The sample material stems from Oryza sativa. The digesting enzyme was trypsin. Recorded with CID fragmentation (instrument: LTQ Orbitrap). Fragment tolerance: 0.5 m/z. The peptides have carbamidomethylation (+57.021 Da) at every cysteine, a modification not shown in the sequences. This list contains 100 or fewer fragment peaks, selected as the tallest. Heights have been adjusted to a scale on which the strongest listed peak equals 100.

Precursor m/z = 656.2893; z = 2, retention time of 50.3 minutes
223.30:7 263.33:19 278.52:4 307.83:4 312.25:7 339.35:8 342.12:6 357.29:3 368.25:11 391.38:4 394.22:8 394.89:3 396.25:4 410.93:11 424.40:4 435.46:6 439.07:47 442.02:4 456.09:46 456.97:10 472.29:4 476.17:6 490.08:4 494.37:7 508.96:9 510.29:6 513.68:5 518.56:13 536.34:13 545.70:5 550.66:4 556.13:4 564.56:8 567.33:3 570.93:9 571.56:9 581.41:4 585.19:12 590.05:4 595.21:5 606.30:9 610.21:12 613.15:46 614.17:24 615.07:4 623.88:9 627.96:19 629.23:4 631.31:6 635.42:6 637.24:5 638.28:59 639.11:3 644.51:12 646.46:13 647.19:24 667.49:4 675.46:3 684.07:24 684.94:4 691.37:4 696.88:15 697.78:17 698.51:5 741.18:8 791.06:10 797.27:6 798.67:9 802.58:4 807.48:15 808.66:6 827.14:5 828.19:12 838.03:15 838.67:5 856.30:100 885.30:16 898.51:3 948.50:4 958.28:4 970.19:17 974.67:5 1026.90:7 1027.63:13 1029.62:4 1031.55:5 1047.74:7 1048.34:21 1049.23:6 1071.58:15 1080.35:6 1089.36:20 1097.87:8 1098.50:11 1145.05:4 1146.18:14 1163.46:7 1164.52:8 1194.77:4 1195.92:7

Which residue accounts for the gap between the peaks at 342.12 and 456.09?
The separation is 113.97, consistent with asparagine (N) at residue mass 114.04.

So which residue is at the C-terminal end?
Phenylalanine (F).

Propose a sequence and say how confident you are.
AAAAGNPMGGSGFGF
Match probability: 90%
Lower-ranked matches: none in contention

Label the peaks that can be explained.
| m/z | ion |
|---|---|
| 342.12 | b5 |
| 439.07 | b6-NH3 |
| 456.09 | b6 |
| 456.97 | b6 isotope |
| 570.93 | y6 |
| 610.21 | y7-H2O |
| 627.96 | y7 |
| 647.19 | prec-H2O^2 |
| 684.07 | b8 |
| 684.94 | b8 isotope |
| 856.30 | y9 |
| 885.30 | b11 |
| 970.19 | y10 |
| 1080.35 | y12-H2O |
| 1089.36 | b13 |
| 1098.50 | y12 |

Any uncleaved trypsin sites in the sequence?
It has none.

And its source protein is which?
Os02g0102900 protein (Os02g0102900, B9F1P3), residues 584 to 598.